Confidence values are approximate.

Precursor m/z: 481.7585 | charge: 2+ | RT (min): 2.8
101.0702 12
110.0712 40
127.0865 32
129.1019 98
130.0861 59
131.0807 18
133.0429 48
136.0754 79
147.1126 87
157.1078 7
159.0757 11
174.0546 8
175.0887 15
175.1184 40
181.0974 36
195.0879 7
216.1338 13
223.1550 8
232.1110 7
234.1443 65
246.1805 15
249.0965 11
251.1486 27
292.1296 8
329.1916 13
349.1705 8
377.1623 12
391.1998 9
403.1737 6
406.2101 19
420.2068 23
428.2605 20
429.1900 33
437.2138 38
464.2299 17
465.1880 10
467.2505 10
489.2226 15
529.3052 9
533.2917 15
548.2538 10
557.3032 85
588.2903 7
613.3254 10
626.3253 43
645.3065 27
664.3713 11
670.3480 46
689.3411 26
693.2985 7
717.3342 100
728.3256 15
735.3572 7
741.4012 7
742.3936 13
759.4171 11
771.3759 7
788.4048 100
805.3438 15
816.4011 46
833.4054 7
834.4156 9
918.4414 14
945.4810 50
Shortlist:
1) RATVEC(+57.02)VK (confidence 0.99)
PTMs: carbamidomethylation on C6; Molecular formula: C39H71N13O13S; Mass error: +1.0 ppm; Backbone bonds with an ion: 5 of 7; Measured neutral mass: 961.502 Da; Order not shown by the fragments: R1-T3
Fragment annotation:
101.0702 12 none
110.0712 40 none
127.0865 32 none
129.1019 98 y1-H2O
130.0861 59 y1-NH3
131.0807 18 none
133.0429 48 imm. C(cam)
136.0754 79 none
147.1126 87 y1
157.1078 7 none
159.0757 11 none
174.0546 8 none
175.0887 15 none
175.1184 40 none
181.0974 36 none
195.0879 7 none
216.1338 13 none
223.1550 8 none
232.1110 7 none
234.1443 65 none
246.1805 15 y2
249.0965 11 none
251.1486 27 none
292.1296 8 none
329.1916 13 b3
349.1705 8 none
377.1623 12 none
391.1998 9 none
403.1737 6 none
406.2101 19 y3
420.2068 23 none
428.2605 20 b4
429.1900 33 none
437.2138 38 none
464.2299 17 none
465.1880 10 none
467.2505 10 none
489.2226 15 none
529.3052 9 a5
533.2917 15 none
548.2538 10 none
557.3032 85 b5
588.2903 7 none
613.3254 10 none
626.3253 43 none
645.3065 27 none
664.3713 11 none
670.3480 46 none
689.3411 26 a6
693.2985 7 none
717.3342 100 b6
728.3256 15 none
735.3572 7 none
741.4012 7 none
742.3936 13 none
759.4171 11 none
771.3759 7 none
788.4048 100 a7
805.3438 15 none
816.4011 46 b7
833.4054 7 none
834.4156 9 none
918.4414 14 none
945.4810 50 none

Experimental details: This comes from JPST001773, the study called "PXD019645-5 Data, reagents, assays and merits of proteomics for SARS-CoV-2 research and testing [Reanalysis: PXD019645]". Digestion enzyme: trypsin. MS/MS acquired on Orbitrap Fusion Lumos.